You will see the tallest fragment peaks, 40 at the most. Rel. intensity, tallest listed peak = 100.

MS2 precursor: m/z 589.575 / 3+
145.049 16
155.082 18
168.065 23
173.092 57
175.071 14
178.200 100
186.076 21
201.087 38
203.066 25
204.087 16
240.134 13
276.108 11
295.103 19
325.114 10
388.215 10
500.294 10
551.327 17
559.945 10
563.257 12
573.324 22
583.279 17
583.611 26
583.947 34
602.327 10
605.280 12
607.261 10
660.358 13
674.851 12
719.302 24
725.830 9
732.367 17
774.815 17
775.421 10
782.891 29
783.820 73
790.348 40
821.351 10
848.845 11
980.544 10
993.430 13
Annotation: 607.261 -> y(5); 821.351 -> y(7); 719.302 -> y(12)++; 783.820 -> y(13)++; 201.087 -> b(2); 774.815 -> y(13)-H2O++; 173.092 -> a(2)
Top hit: AEEDEDEKVDDKETD
Chance of being right: 0.90
PTMs: none
Formula: C69H107N17O37
Monoisotopic mass: 1765.7014 Da
Share of listed intensity explained: 27%
Bonds covered: 4 of 14
Organism: Physcomitrium patens
Neutral mass: 1765.703 Da
Stretches of unproven order: A1-E2, D4-K8, V9-D10, D11-D15

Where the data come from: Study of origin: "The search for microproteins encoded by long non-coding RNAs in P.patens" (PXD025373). Taxon: Physcomitrium patens. Sample details: material: gametophore; extract: endogenous peptides. The peptides went into the measurement without being digested by a protease. Fragmentation was carried out by HCD, with Q Exactive HF as the instrument.